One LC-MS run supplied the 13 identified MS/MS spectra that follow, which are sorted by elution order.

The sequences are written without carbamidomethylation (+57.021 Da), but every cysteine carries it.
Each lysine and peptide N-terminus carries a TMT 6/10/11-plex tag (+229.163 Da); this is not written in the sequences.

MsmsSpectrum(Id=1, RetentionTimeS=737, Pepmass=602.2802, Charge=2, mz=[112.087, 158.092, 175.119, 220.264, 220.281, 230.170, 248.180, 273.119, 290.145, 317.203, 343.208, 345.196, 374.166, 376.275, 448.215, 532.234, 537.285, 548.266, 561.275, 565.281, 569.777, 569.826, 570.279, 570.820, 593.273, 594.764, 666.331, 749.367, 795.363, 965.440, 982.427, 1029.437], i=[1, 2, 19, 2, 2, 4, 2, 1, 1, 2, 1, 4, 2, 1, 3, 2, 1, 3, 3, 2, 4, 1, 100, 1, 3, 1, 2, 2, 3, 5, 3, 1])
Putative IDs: {"DGYTM[Oxidation]TDR": "high"}
Backbone bonds with an ion: 5 of 7
Taxon: Oceanidesulfovibrio marinus
Precursor neutral mass: 1202.546 Da
Peak labels:
  112.087 Imm-R-NH3
  158.092 y1-NH3
  175.119 y1
  230.170 whole tag
  273.119 y2-NH3
  290.145 y2
  317.203 a1
  345.196 b1
  374.166 y3-NH3
  537.285 a3
  565.281 b3
  570.279 parent-CH4SO²⁺
  593.273 parent-H2O²⁺
  666.331 b4
  749.367 b5-CH4SO
  795.363 y7-CH4SO
  965.440 b7-CH4SO
  1029.437 b7

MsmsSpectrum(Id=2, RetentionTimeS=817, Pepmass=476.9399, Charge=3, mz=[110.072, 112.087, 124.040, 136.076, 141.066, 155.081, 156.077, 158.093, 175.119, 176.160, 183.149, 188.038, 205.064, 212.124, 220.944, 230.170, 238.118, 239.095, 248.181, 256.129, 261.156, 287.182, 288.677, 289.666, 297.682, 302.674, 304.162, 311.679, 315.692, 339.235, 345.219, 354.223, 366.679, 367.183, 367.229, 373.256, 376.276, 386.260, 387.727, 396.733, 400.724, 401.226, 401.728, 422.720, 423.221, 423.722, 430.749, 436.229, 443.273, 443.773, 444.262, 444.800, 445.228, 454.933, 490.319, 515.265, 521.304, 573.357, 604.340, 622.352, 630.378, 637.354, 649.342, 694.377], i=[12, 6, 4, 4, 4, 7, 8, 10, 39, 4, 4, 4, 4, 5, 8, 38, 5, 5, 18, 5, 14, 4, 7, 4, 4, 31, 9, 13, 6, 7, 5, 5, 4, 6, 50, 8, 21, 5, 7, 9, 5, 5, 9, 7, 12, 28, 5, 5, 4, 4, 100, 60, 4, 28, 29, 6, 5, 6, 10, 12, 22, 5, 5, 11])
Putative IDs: {"HPGTLGM[Oxidation]NK": "high"}
Backbone bonds with an ion: 7 of 8
Precursor neutral mass: 1427.798 Da
Peak labels:
  110.072 Imm-H
  230.170 whole tag
  238.118 PGT-H2O internal
  256.129 PGT internal
  261.156 b3²⁺
  302.674 b4-H2O²⁺
  311.679 b4²⁺
  339.235 a1
  367.229 b1
  376.276 y1
  387.727 b6-H2O²⁺
  396.733 b6²⁺
  490.319 y2
  521.304 b3
  573.357 y3-CH4SO
  604.340 b4-H2O
  622.352 b4
  630.378 y4-CH4SO
  637.354 y3
  694.377 y4

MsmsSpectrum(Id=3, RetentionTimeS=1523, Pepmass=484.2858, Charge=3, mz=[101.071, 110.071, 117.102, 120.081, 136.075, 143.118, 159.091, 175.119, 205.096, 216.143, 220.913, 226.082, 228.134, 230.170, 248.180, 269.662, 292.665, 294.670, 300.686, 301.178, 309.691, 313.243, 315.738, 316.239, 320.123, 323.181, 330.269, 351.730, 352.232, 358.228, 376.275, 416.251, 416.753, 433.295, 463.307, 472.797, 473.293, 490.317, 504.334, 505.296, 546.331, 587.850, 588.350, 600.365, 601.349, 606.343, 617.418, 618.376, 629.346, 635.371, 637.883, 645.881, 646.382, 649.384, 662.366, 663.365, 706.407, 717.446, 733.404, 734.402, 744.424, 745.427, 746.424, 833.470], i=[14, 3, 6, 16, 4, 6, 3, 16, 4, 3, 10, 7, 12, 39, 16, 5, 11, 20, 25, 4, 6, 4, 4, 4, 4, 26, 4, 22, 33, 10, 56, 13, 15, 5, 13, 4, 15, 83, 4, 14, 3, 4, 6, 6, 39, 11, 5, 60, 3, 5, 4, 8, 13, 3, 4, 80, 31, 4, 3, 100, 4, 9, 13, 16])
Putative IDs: {"GAFTGAVQNK": "high"}
Backbone bonds with an ion: 8 of 9
Taxon: Oceanidesulfovibrio marinus
Precursor neutral mass: 1449.836 Da
Peak labels:
  101.071 Imm-Q
  120.081 Imm-F
  228.134 VQ internal
  230.170 whole tag
  301.178 y3-NH3²⁺
  309.691 y3²⁺
  358.228 b2
  376.275 y1
  473.293 y2-NH3
  490.317 y2
  505.296 b3
  600.365 y3-H2O
  601.349 y3-NH3
  606.343 b4
  618.376 y3
  635.371 a5
  663.365 b5
  706.407 a6
  717.446 y4
  734.402 b6
  833.470 b7

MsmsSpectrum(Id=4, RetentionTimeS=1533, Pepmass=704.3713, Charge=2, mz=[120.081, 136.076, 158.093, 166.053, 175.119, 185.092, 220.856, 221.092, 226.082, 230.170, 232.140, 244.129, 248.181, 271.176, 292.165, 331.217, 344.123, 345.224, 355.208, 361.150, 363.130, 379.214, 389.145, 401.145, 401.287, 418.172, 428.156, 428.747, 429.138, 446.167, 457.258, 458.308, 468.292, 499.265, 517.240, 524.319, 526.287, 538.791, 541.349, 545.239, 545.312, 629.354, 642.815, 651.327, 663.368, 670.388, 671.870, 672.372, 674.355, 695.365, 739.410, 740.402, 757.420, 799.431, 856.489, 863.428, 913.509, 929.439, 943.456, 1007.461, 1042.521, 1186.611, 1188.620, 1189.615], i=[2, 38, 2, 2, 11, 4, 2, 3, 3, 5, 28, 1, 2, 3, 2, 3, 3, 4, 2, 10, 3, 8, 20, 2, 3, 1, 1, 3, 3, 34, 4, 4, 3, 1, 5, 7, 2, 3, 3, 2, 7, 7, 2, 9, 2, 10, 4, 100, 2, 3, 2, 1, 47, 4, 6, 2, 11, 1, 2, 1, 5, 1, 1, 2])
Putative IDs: {"TVDEGM[Oxidation]EILR": "fairly high"}
Backbone bonds with an ion: 5 of 9
Taxon: Oceanidesulfovibrio marinus
Precursor neutral mass: 1406.728 Da
Peak labels:
  158.093 y1-NH3
  175.119 y1
  230.170 whole tag
  271.176 y2-NH3
  331.217 b1
  401.287 y3
  545.312 b3
  670.388 y6-CH4SO
  672.372 parent-CH4SO²⁺
  674.355 b4
  695.365 parent-H2O²⁺
  799.431 y7-CH4SO
  863.428 y7
  943.456 b7-CH4SO
  1007.461 b7

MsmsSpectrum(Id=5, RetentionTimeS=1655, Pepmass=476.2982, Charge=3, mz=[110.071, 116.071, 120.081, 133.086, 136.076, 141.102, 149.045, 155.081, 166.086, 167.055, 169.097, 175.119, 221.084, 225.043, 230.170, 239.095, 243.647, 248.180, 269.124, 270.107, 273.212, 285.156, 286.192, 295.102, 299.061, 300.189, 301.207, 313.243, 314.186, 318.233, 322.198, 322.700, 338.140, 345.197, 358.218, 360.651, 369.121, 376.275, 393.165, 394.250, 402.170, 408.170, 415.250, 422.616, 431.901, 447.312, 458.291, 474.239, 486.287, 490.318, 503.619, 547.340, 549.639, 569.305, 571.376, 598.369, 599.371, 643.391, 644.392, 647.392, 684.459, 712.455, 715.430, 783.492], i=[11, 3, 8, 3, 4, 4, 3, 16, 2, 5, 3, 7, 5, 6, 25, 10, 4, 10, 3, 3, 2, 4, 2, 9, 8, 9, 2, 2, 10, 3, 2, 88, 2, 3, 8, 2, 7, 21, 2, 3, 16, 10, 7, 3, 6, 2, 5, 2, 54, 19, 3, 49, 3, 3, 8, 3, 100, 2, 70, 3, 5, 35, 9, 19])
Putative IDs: {"GQALIAPGNK": "high"}
Backbone bonds with an ion: 8 of 9
Taxon: Oceanidesulfovibrio marinus
Precursor neutral mass: 1425.873 Da
Peak labels:
  141.102 AP-CO internal
  155.081 PG internal
  169.097 AP internal
  230.170 whole tag
  269.124 PGN internal
  314.186 y4-NH3²⁺
  322.700 y4²⁺
  358.218 y5²⁺
  376.275 y1
  415.250 b2
  458.291 a3
  486.287 b3
  490.318 y2
  547.340 y3
  571.376 a4
  599.371 b4
  644.392 y4
  684.459 a5
  712.455 b5
  715.430 y5
  783.492 b6

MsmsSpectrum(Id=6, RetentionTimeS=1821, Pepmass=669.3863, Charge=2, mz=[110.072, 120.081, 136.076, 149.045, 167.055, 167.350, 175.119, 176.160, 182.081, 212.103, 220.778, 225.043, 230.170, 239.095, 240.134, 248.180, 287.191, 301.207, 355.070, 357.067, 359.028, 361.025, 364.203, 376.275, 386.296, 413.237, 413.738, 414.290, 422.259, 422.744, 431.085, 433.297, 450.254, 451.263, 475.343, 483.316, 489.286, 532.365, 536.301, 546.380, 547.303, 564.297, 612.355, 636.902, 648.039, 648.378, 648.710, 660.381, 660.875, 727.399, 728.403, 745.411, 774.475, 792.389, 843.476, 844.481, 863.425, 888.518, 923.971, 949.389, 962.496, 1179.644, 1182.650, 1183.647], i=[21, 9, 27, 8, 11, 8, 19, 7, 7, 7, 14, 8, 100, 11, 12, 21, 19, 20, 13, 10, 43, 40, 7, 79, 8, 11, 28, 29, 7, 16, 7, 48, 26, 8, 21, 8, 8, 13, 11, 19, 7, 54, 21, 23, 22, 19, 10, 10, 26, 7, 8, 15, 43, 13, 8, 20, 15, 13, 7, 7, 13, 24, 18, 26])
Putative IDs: {"GYNPMAVK": "high"}
Backbone bonds with an ion: 6 of 7
Taxon: Oceanidesulfovibrio marinus
Precursor neutral mass: 1336.758 Da
Peak labels:
  136.076 Imm-Y
  230.170 whole tag
  287.191 b1
  376.275 y1
  422.259 a2
  450.254 b2
  475.343 y2
  536.301 a3
  546.380 y3
  564.297 b3
  660.381 parent-H2O²⁺
  660.875 parent-NH3²⁺
  774.475 y5
  792.389 b5
  863.425 b6
  888.518 y6
  962.496 b7

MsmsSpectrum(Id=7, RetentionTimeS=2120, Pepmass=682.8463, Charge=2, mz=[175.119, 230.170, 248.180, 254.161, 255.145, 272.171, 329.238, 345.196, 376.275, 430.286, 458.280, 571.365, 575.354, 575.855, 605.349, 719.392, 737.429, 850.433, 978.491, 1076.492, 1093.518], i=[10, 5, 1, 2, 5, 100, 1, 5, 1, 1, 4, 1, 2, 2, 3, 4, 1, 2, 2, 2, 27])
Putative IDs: {"DLFNMQDPR": "high"}
Backbone bonds with an ion: 8 of 8
Taxon: Oceanidesulfovibrio marinus
Precursor neutral mass: 1363.678 Da
Peak labels:
  175.119 y1
  230.170 whole tag
  254.161 y2-H2O
  255.145 y2-NH3
  272.171 y2
  345.196 b1
  430.286 a2
  458.280 b2
  605.349 b3
  719.392 b4
  850.433 b5
  978.491 b6
  1076.492 b7-NH3
  1093.518 b7

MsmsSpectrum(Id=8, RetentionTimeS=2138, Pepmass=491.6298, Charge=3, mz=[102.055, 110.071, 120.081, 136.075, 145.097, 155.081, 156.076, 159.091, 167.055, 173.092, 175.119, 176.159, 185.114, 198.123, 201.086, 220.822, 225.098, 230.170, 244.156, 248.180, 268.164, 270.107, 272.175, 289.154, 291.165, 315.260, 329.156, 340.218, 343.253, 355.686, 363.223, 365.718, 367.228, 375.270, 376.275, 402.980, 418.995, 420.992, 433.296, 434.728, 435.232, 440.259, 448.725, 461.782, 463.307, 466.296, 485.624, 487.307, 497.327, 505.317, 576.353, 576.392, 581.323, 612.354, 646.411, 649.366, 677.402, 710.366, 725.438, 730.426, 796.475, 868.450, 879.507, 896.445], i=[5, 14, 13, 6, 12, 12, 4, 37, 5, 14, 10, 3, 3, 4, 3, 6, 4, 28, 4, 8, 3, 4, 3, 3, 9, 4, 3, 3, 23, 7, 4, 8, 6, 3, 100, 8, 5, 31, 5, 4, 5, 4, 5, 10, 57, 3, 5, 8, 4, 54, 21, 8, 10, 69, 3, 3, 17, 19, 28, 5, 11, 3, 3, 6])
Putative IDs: {"LPGDLATAEK": "high"}
Backbone bonds with an ion: 8 of 9
Precursor neutral mass: 1471.868 Da
Peak labels:
  102.055 Imm-E
  145.097 AT-CO internal
  155.081 PG internal
  173.092 AT internal
  201.086 AE internal
  230.170 whole tag
  244.156 y2-H2O²⁺
  270.107 PGD internal
  315.260 a1
  343.253 b1
  365.718 y5-H2O²⁺
  376.275 y1
  485.624 parent-H2O³⁺
  487.307 y2-H2O
  497.327 b3
  505.317 y2
  576.353 y3
  612.354 b4
  677.402 y4
  725.438 b5
  730.426 y5-H2O
  796.475 b6
  879.507 b7-H2O

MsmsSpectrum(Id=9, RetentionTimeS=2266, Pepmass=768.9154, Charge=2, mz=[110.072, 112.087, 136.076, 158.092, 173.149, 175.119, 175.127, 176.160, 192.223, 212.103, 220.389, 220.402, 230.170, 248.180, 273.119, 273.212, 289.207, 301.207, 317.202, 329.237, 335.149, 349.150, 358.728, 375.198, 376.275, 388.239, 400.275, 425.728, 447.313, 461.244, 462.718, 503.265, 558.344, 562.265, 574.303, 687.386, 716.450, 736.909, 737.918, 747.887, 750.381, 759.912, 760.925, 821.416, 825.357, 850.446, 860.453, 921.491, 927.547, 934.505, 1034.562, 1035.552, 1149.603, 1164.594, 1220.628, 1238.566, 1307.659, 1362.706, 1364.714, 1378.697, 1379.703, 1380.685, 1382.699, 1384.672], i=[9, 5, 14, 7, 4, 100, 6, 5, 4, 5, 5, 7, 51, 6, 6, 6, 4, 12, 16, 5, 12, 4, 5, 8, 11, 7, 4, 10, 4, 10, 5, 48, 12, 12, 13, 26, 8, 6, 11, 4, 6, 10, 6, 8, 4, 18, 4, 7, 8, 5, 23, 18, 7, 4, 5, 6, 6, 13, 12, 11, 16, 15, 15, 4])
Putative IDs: {"SADAIYANLVDR": "high"}
Backbone bonds with an ion: 8 of 11
Precursor neutral mass: 1535.816 Da
Peak labels:
  112.087 Imm-R-NH3
  136.076 Imm-Y
  158.092 y1-NH3
  175.119 y1
  230.170 whole tag
  273.119 y2-NH3
  289.207 a1
  317.202 b1
  349.150 YAN internal
  388.239 b2
  425.728 y7²⁺
  503.265 b3
  574.303 b4
  687.386 b5
  759.912 parent-H2O²⁺
  850.446 b6
  921.491 b7
  1034.562 y9
  1220.628 y11
  1362.706 b11
Another precursor seems to contribute: ACFAAALTEAER (2+, m/z 769.90): y3 375.198, b5 750.381, b6 821.416, y8 860.453, b7 934.505, b8 1035.552, b9 1164.594

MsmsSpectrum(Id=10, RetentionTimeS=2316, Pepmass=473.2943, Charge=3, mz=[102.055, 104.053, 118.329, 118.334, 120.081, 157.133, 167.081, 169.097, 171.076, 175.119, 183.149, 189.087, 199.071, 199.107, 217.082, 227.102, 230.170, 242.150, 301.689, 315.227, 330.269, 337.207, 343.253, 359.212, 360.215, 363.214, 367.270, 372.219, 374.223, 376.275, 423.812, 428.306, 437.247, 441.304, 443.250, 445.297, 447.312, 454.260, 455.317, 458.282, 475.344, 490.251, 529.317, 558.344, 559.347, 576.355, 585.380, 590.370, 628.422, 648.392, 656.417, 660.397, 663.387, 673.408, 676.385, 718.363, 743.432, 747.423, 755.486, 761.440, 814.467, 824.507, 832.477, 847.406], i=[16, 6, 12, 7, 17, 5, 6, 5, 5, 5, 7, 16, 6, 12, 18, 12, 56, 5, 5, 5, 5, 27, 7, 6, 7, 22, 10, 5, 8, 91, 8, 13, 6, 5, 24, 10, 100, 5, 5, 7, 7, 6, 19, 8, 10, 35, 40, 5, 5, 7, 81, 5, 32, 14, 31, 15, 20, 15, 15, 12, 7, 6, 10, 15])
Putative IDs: {"LELAVSEAK": "high"}
Backbone bonds with an ion: 7 of 8
Taxon: Oceanidesulfovibrio marinus
Precursor neutral mass: 1416.861 Da
Peak labels:
  102.055 Imm-E
  189.087 SE-CO internal
  199.071 SE-H2O internal
  217.082 SE internal
  230.170 whole tag
  343.253 b1
  359.212 y8³⁺
  376.275 y1
  447.312 y2
  558.344 y3-H2O
  576.355 y3
  585.380 b3
  628.422 a4
  656.417 b4
  663.387 y4
  755.486 b5
  824.507 b6-H2O
Another precursor seems to contribute: LDAFAPEAK (3+, m/z 473.95): b2 458.282, b3 529.317, y4 673.408, b4 676.385, b5 747.423

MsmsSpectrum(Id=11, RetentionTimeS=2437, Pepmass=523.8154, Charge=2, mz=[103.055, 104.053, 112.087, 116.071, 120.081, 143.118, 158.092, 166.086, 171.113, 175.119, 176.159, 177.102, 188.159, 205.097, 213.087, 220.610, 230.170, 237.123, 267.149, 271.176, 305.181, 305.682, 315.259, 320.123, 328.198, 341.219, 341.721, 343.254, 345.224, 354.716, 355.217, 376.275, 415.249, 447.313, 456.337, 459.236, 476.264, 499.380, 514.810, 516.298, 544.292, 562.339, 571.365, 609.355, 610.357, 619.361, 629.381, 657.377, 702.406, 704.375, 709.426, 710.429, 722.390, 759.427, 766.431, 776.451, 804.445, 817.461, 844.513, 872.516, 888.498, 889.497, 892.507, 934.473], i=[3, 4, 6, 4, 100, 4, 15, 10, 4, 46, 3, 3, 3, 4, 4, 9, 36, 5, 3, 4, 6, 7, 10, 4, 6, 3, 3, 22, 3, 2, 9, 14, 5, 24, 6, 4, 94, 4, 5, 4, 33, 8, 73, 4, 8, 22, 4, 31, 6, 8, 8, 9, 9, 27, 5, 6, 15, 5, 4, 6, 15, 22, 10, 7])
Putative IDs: {"LIDMGLR": "high"}
Backbone bonds with an ion: 6 of 6
Taxon: Oceanidesulfovibrio marinus
Precursor neutral mass: 1045.616 Da
Peak labels:
  104.053 Imm-M
  112.087 Imm-R-NH3
  158.092 y1-NH3
  175.119 y1
  230.170 whole tag
  271.176 y2-NH3
  315.259 a1
  328.198 y3-NH3
  343.254 b1
  345.224 y3
  456.337 b2
  459.236 y4-NH3
  476.264 y4
  514.810 parent-H2O²⁺
  571.365 b3
  702.406 b4
  704.375 y6
  759.427 b5
  844.513 a6
  872.516 b6

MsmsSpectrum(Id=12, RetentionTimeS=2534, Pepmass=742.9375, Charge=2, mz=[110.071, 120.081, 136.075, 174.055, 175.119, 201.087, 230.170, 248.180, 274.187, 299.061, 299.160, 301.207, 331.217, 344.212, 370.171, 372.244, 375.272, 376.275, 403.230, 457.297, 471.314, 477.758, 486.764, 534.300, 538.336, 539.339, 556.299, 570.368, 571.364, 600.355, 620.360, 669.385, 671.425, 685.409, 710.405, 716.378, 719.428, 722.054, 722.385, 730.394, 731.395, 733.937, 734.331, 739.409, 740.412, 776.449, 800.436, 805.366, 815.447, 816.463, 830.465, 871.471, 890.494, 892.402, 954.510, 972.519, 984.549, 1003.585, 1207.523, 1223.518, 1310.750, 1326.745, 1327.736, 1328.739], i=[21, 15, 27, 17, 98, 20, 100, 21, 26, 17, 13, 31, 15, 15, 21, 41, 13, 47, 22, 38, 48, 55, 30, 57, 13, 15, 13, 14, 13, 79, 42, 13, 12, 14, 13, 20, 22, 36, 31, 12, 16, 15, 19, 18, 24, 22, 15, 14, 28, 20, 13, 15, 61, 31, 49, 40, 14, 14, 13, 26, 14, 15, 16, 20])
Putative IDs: {"TGLGLLGVSAPDR": "fairly high"}
Backbone bonds with an ion: 4 of 12
Taxon: Oceanidesulfovibrio marinus
Precursor neutral mass: 1483.860 Da
Peak labels:
  175.119 y1
  230.170 whole tag
  331.217 b1
  370.171 y3-NH3
  671.425 b5
  733.937 parent-H2O²⁺
  984.549 y10
  1310.750 b12

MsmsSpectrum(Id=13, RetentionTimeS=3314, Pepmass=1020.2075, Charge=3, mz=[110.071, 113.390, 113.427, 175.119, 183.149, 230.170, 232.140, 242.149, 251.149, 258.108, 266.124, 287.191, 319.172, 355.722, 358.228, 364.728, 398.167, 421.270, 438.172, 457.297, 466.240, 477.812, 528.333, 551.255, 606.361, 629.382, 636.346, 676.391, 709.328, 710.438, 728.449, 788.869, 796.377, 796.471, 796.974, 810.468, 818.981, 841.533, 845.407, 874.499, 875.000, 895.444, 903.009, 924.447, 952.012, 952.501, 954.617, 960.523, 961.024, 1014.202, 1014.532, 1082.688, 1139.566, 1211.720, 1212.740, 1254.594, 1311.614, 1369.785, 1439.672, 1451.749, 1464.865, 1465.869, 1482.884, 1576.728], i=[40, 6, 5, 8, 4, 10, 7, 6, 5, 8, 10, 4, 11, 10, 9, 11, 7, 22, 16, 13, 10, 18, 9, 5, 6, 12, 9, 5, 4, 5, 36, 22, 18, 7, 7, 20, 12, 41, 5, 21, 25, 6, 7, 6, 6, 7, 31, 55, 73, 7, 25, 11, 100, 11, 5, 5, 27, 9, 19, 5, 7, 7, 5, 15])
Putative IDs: {"GAVATVLIQEGTLHQGDPFVCGLFSGR": "high"}
Backbone bonds with an ion: 22 of 26
Taxon: Oceanidesulfovibrio marinus
Precursor neutral mass: 3057.601 Da
Peak labels:
  110.071 Imm-H
  175.119 y1
  230.170 whole tag
  232.140 y2
  242.149 IQ internal
  251.149 LH internal
  258.108 QE internal
  266.124 HQ internal
  287.191 b1
  319.172 y3
  358.228 b2
  398.167 QGDP internal
  438.172 HQGD internal
  457.297 b3
  466.240 y4
  528.333 b4
  629.382 b5
  636.346 y6
  710.438 b6-H2O
  728.449 b6
  788.869 y14²⁺
  796.377 y7
  810.468 b14²⁺
  841.533 b7
  845.407 y15²⁺
  874.499 b15²⁺
  875.000 b15²⁺ isotope
  895.444 y8
  903.009 b16²⁺
  924.447 y17²⁺
  952.012 b17-NH3²⁺
  954.617 b8
  960.523 b17²⁺
  961.024 b17²⁺ isotope
  1014.202 parent-H2O³⁺
  1014.532 parent-NH3³⁺
  1139.566 y10
  1211.720 b10
  1254.594 y11
  1311.614 y12
  1369.785 b12
  1439.672 y13
  1464.865 b13-H2O
  1465.869 b13-H2O isotope
  1482.884 b13
  1576.728 y14

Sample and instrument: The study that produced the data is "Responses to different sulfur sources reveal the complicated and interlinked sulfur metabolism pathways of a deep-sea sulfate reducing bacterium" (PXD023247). Taxon: Oceanidesulfovibrio marinus. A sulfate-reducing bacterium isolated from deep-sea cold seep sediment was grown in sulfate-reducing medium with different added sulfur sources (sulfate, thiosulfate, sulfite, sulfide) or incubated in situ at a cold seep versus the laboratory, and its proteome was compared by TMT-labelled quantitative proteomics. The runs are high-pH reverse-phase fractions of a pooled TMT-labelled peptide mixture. Recorded for this sample: run type: fraction series; strain: CS1; material: cells. Proteins were proteolysed with trypsin. Acquisition: HCD on Q Exactive Plus.